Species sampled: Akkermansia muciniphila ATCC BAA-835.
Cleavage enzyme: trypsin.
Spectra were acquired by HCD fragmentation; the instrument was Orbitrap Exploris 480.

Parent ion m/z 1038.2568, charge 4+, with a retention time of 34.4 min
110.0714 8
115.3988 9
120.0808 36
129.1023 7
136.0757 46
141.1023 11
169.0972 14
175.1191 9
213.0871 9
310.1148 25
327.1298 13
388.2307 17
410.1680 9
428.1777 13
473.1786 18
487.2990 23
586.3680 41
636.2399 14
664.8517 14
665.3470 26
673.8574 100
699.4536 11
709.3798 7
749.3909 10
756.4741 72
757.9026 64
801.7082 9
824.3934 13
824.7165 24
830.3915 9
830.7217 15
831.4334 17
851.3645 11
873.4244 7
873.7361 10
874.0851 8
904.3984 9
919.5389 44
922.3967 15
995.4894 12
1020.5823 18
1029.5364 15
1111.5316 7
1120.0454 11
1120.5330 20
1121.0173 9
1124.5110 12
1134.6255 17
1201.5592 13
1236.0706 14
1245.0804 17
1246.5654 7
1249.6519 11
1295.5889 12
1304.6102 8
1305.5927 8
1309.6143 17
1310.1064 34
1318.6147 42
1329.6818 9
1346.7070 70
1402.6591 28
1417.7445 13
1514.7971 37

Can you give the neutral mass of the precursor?
Neutral mass: 4148.998 Da; formula: (m/z − 1.00728) × 4.

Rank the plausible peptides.
- DGHYYSKAPFISHKDIESYYSFPAPDNTYGIVVNVR (99%)

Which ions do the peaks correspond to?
{"175.12": "y1", "388.23": "y3", "487.30": "y4", "586.37": "y5", "699.45": "y6", "756.47": "y7", "919.54": "y8", "1020.58": "y9", "1134.63": "y10", "1249.65": "y11", "1346.71": "y12", "673.86": "y12(2+)", "1417.74": "y13", "709.38": "y13(2+)", "1514.80": "y14", "757.90": "y14(2+)", "831.43": "y15(2+)", "995.49": "y26(3+)", "310.11": "b3", "473.18": "b4", "636.24": "b5", "851.36": "b7", "922.40": "b8", "1201.56": "b20(2+)", "1245.08": "b21(2+)", "830.39": "b21(3+)", "1318.61": "b22(2+)", "1402.66": "b24(2+)", "1329.68": "y12-17", "664.85": "y12-18(2+)", "665.35": "y12-17(2+)", "749.39": "y14-17(2+)", "904.40": "b8-18", "1236.07": "b21-18(2+)", "1309.61": "b22-18(2+)", "1310.11": "b22-17(2+)", "141.10": "int(AP-28)", "169.10": "int(AP)", "213.09": "int(PD)", "327.13": "int(PDN)", "428.18": "int(PDNT)", "110.07": "immonium H", "120.08": "immonium F", "136.08": "immonium Y", "830.72": "b21(3+) 13C"}

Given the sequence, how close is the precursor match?
Expected m/z 1038.2550; deviation +1.7 ppm.

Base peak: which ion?
The ion y12(2+) accounts for m/z 673.8574: the last 12 residues (PDNTYGIVVNVR), charge 2+.

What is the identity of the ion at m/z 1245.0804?
At m/z 1245.0804 the ion is b21(2+), which denotes the first 21 residues (DGHYYSKAPFISHKDIESYYS), charge 2+.

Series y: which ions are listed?
y1, y3, y4, y5, y6, y7, y8, y9, y10, y11, y12, y13, y14, y15 and y26.